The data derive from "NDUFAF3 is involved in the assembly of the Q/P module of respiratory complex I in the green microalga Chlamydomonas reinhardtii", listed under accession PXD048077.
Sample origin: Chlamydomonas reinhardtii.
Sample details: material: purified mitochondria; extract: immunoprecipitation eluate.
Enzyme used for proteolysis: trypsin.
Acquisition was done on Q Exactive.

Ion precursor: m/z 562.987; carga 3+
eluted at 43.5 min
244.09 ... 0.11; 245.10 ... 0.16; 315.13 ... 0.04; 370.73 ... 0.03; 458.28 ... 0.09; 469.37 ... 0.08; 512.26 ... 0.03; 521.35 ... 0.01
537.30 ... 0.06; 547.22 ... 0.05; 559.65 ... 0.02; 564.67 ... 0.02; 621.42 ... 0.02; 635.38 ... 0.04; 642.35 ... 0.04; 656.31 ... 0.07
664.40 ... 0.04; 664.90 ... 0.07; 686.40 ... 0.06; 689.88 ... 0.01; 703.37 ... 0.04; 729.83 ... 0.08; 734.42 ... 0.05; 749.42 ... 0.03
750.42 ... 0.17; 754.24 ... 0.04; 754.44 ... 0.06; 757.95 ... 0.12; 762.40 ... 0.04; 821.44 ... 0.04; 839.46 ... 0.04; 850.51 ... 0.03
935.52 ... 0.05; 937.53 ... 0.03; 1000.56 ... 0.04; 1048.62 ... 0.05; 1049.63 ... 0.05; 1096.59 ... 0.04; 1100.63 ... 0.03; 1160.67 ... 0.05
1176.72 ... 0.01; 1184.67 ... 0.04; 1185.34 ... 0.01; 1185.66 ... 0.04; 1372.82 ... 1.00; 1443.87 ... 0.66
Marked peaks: y12 1372.82; y13 1443.87; y14²⁺ 757.95; b3 244.09; y8 935.52; b8-H2O 734.42; b4 315.13; b9-H2O 821.44; b9 839.46; y5 635.38; b15-NH3²⁺ 762.40; y6 749.42; y10 1176.72
Plausible peptides:
1. DGAAPVKLSVNDFIIK [0.99]
Formula: C77H127N19O23 | Intensity explained: 58% | Cleavages seen: 8 of 15 | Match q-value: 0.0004 | Precursor neutral mass: 1685.939 Da